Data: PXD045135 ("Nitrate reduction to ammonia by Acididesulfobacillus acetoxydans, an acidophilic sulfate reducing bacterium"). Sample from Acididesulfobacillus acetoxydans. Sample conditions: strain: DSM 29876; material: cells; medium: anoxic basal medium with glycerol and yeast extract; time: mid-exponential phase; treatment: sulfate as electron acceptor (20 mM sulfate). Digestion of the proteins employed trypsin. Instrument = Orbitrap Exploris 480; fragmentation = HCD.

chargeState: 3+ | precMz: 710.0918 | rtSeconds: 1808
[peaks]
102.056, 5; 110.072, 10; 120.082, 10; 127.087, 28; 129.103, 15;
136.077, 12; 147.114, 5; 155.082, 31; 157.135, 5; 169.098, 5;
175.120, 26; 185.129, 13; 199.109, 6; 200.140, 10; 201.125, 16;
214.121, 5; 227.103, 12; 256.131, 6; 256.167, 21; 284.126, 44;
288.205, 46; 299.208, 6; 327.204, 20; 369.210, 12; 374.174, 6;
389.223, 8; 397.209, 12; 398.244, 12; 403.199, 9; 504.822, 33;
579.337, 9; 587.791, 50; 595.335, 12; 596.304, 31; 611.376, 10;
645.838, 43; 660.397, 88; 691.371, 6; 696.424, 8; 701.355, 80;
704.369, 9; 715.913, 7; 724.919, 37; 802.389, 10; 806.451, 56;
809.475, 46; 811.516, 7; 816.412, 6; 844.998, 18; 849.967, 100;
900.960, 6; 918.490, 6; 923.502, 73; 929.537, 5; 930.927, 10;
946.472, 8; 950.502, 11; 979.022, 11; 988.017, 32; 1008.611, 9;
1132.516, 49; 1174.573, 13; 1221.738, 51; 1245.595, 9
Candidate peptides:
* LAAALAPEGLPLAEIRPAVQK	0.90
Modified residues: none | Monoisotopic mass: 2127.2416 Da | Precursor error: +5.6 ppm | Intensity explained: 17% | From protein: CoA-substrate-specific enzyme activase domain protein (DEACI_0520, A0A8S0W230) | Protein positions: 803-823 | Taxon: Acididesulfobacillus acetoxydans | Observed mass: 2127.254 Da | Order not fixed by the main ion series: L1-A2, P7-E8, G9-L10, P11-E14, I15-Q20
Marked peaks: 147.114 y1 +K | 811.516 y7 | 1221.738 y11 | 611.376 y11(2+) | 696.424 y13(2+) +GL | 809.475 y15(2+) +PE | 844.998 y16(2+) +A | 185.129 b2 +LA | 256.167 b3 +A | 327.204 b4 +A | 129.103 y1-H2O | 157.135 a2 | 299.208 a4 | 102.056 imm. E